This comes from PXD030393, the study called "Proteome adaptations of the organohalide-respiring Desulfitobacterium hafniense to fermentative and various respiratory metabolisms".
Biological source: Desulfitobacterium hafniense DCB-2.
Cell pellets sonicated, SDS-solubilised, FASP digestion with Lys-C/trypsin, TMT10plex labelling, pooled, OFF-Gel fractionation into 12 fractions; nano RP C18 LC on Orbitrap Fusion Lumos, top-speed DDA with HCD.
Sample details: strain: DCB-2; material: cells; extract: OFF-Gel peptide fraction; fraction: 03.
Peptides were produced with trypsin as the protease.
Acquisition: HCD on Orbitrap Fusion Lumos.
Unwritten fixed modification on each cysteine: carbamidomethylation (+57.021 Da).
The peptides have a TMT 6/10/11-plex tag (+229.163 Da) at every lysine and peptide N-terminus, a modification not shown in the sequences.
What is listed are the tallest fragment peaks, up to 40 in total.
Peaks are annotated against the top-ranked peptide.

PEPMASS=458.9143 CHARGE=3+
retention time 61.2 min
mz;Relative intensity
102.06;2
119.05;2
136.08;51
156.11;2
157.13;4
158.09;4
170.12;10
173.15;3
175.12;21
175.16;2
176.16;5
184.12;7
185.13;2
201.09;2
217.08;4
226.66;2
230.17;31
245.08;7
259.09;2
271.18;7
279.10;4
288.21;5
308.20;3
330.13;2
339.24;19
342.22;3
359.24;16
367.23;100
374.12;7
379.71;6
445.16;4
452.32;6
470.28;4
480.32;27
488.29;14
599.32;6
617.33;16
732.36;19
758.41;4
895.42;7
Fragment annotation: 367.23 [b1], 136.08 [immonium Y], 230.17 [whole tag], 480.32 [b2], 175.12 [y1], 339.24 [a1], 732.36 [y6], 359.24 [y3], 617.33 [y5], 488.29 [y4], 184.12 [b1(2+)], 245.08 [internal DE], 271.18 [y2-NH3], 895.42 [y7], 374.12 [internal DEE], 452.32 [a2], 599.32 [y5-H2O], 379.71 [b4(2+)], 288.21 [y2], 158.09 [y1-NH3], 445.16 [internal DEEA], 279.10 [internal YD], 157.13 [internal AI-CO], 758.41 [b4], 470.28 [y4-H2O], 217.08 [internal DE-CO], 342.22 [y3-NH3], 330.13 [internal EEA], 102.06 [immonium E], 259.09 [internal EE], 201.09 [internal EA], 185.13 [internal AI]
Ranked matches:
#1 HIYDEEAIR | very strong
Modified residues: only the fixed ones
Elemental formula: C58[13C]4H96N15[15N]O19
Matched intensity: 93%
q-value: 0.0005
Source protein: Diaminopimelate decarboxylase (lysA, B8G0D4)
Precursor neutral mass: 1373.721 Da
Order taken from the database: none